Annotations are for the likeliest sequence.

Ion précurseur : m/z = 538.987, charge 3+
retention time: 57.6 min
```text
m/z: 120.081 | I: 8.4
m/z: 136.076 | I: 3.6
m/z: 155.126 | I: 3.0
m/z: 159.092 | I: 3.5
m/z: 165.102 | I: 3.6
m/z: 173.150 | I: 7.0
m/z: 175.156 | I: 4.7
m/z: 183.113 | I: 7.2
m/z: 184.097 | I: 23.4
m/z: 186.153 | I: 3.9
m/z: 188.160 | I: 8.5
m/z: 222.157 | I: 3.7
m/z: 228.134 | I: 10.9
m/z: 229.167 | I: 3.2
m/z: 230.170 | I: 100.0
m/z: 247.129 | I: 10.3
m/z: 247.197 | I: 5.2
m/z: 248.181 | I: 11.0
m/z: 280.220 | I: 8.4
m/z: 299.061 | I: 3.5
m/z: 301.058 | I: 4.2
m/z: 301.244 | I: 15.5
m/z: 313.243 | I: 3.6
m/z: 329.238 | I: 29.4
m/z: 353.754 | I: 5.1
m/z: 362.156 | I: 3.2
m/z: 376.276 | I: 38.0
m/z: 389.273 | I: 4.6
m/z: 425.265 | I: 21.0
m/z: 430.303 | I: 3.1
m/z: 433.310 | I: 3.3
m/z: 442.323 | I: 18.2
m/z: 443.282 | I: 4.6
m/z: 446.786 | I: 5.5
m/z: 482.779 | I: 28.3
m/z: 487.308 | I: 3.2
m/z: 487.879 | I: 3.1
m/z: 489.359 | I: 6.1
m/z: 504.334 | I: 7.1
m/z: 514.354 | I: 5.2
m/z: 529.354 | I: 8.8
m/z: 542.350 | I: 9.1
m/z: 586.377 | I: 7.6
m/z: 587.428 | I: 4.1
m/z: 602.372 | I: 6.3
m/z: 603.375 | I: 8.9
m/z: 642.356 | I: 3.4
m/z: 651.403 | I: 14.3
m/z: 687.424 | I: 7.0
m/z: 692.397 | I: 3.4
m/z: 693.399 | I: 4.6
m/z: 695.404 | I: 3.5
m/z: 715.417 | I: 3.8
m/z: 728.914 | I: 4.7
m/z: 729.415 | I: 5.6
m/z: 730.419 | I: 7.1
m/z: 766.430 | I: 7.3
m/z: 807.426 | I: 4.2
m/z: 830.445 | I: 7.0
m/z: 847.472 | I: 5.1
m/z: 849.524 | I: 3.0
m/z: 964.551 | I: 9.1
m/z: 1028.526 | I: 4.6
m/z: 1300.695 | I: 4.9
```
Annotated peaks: 120.081: immonium F; 230.170: cleaved tag; 376.276: y1; 425.265: b3^2; 482.779: b4^2; 487.308: y2-NH3; 504.334: y2; 587.428: b1; 651.403: y3; 766.430: y4; 849.524: b3; 964.551: b4; 1028.526: y6
Peptide: [TMT6plex]-K[TMT6plex]FDDFQK[TMT6plex]
Certainty: 0.99
Chemical formula: C67[13C]12H122N13[15N]3O19 | Calculated monoisotopic mass: 1613.9386 Da | Share of listed intensity explained: 42% | Cleavages seen: 5 of 6 | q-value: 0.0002 | Source protein: Spectrin alpha chain, non-erythrocytic 1 (Sptan1, P16546) | Protein positions: 1132-1138 | Taxon: Mus musculus

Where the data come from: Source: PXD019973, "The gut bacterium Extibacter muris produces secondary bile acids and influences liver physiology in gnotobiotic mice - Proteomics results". The sample comes from Mus musculus. Sample conditions: material: liver. Digestion of the proteins employed trypsin. MS used: Q Exactive HF.